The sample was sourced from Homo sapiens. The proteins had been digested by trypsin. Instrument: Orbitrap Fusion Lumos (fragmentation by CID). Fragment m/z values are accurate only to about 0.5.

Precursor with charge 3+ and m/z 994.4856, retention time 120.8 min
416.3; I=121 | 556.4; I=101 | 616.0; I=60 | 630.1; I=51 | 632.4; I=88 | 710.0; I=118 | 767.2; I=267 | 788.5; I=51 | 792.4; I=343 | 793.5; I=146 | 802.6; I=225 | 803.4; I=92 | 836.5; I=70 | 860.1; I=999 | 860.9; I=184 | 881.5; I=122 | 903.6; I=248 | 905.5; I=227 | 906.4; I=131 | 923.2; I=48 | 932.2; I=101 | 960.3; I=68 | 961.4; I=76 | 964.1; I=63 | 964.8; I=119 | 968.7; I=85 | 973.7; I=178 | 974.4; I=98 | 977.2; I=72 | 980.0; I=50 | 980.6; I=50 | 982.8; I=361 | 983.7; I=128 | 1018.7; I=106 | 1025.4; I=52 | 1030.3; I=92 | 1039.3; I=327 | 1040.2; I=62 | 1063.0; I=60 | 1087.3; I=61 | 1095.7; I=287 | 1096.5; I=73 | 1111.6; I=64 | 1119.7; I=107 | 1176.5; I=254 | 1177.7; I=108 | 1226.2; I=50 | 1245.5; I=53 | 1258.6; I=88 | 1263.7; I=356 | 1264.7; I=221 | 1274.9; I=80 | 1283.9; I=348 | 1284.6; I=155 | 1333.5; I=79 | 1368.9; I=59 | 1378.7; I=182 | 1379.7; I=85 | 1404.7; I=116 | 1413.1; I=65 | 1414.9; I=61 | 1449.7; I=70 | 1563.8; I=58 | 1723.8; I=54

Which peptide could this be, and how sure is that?
(+229.16)-RTTTFFQFC(+57.02)NADSGTLLC(+57.02)TDVAAR [very strong, 99%]

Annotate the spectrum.
y4 416.3, y6 632.4, y7 792.4, y8 905.5, y9 1018.7, y10 1119.7, y11 1176.5, y12 1263.7, y13 1378.7, y14 1449.7, y15 1563.8, y16 1723.8, b5 836.5, b7 1111.6, b7 2+ 556.4, b8 1258.6, b8 2+ 630.1, b9 2+ 710.0, b10 2+ 767.2, b11 2+ 802.6, b12 2+ 860.1, b13 2+ 903.6, b14 2+ 932.2, b15 2+ 982.8, b16 2+ 1039.3, b17 2+ 1095.7, b19 2+ 1226.2, b20 2+ 1283.9, b22 2+ 1368.9, b23 2+ 1404.7, b14-H2O 2+ 923.2, b15-H2O 2+ 973.7, b16-H2O 2+ 1030.3, b20-H2O 2+ 1274.9, y7 M+1 793.5, y8 M+1 906.4, y11 M+1 1177.7, y12 M+1 1264.7, y13 M+1 1379.7

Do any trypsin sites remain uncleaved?
No cut occurred after R1, so the count is 1.

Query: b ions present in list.
b5, b7, b8, b9, b10, b11, b12, b13, b14, b15, b16, b17, b19, b20, b22 and b23.

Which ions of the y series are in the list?
y4, y6, y7, y8, y9, y10, y11, y12, y13, y14, y15 and y16.